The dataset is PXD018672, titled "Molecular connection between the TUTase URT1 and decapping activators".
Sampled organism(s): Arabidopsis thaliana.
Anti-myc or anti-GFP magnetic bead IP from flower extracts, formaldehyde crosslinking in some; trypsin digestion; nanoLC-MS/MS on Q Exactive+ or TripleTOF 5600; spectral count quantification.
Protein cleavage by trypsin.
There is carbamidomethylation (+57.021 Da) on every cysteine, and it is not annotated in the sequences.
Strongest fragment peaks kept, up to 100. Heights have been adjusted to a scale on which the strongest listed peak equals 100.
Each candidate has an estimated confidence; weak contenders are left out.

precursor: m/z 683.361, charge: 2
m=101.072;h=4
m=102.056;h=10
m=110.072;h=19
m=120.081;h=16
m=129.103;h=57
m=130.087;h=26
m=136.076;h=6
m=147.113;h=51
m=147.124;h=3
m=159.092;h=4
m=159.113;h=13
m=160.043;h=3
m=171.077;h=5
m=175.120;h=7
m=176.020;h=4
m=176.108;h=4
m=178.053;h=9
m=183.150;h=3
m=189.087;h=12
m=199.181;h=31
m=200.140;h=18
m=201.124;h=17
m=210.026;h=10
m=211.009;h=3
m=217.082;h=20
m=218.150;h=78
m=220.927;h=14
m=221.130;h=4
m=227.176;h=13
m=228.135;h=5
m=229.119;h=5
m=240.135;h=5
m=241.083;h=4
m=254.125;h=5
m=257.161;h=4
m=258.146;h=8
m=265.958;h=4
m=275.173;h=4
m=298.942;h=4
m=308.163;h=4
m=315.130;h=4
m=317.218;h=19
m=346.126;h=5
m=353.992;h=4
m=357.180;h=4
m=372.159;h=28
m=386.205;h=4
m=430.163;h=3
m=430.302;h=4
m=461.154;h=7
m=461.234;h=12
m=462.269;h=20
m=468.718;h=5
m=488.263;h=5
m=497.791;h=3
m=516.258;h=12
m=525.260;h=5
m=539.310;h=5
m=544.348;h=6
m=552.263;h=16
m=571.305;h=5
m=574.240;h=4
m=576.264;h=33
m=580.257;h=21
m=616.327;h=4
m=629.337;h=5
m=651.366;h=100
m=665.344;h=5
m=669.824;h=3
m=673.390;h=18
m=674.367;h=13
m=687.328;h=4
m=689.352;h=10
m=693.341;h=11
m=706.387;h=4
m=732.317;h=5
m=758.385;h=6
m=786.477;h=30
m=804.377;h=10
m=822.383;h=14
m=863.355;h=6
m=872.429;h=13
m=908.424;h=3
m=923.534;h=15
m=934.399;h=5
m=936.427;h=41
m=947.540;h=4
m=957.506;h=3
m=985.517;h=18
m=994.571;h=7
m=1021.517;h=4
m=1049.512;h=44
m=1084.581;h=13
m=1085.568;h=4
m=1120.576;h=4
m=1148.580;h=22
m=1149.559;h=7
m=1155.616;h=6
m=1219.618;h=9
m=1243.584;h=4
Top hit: (pyro)-QLM(ox)AHLENLVAK, probability 99%
Monoisotopic mass: 1364.7122 Da
Matched intensity: 69%
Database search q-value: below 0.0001
Annotated peaks:
- 101.072: immonium Q
- 102.056: immonium E
- 110.072: immonium H
- 129.103: y1-H2O
- 130.087: y1-NH3
- 147.113: y1
- 200.140: y2-H2O
- 201.124: y2-NH3
- 218.150: y2
- 228.135: NL internal
- 308.163: b3-CH4SO
- 317.218: y3
- 357.180: LEN internal
- 372.159: b3
- 430.302: y4
- 462.269: y8++
- 468.718: b8++
- 497.791: y9++
- 516.258: b9-H2O++
- 525.260: b9++
- 539.310: y10-CH4SO++
- 544.348: y5
- 552.263: a5
- 571.305: y10++
- 580.257: b5
- 651.366: parent-CH4SO++
- 665.344: a6
- 673.390: y6
- 674.367: parent-H2O++
- 693.341: b6
- 758.385: b7-CH4SO
- 786.477: y7
- 804.377: b7-H2O
- 822.383: b7
- 872.429: b8-CH4SO
- 923.534: y8
- 936.427: b8
- 985.517: b9-CH4SO
- 994.571: y9
- 1021.517: a9
- 1049.512: b9
- 1084.581: b10-CH4SO
- 1148.580: b10
- 1155.616: b11-CH4SO
- 1219.618: b11